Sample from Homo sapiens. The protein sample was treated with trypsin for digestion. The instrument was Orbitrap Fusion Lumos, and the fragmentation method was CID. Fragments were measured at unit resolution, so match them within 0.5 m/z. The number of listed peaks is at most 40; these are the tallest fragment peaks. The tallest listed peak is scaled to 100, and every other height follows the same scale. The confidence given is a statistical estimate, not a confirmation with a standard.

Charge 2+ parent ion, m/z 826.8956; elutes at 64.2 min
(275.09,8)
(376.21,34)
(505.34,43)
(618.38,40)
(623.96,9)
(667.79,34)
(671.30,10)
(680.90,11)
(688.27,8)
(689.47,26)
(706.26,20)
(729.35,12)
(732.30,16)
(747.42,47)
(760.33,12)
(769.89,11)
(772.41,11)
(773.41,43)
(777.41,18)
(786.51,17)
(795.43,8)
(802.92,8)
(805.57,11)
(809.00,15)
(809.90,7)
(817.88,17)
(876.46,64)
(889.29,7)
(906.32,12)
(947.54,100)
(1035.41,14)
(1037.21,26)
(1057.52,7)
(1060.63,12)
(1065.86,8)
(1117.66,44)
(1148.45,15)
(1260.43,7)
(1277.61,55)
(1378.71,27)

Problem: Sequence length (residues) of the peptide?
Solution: It has 12 residues.

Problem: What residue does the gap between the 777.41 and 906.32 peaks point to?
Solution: Difference 128.91, in line with glutamate (E) (residue mass 129.04).

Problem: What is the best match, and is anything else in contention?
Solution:
1) NC(+57.02)TC(+57.02)GLAEELEK(+229.16) [99%]

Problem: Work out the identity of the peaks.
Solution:
- b(2), 275.09
- y(1) or b(3), 376.21
- y(2), 505.34
- y(3), 618.38
- y(10)-H2O^2, 680.90
- b(6)-H2O, 688.27
- b(6), 706.26
- y(4)-H2O, 729.35
- y(4), 747.42
- b(7)-NH3, 760.33
- y(11)^2, 769.89
- b(7), 777.41
- prec-H2O^2, 817.88
- y(5), 876.46
- b(8)-NH3, 889.29
- b(8), 906.32
- y(6), 947.54
- b(9), 1035.41
- y(7), 1060.63
- y(8), 1117.66
- b(10), 1148.45
- b(11)-NH3, 1260.43
- y(9), 1277.61
- y(10), 1378.71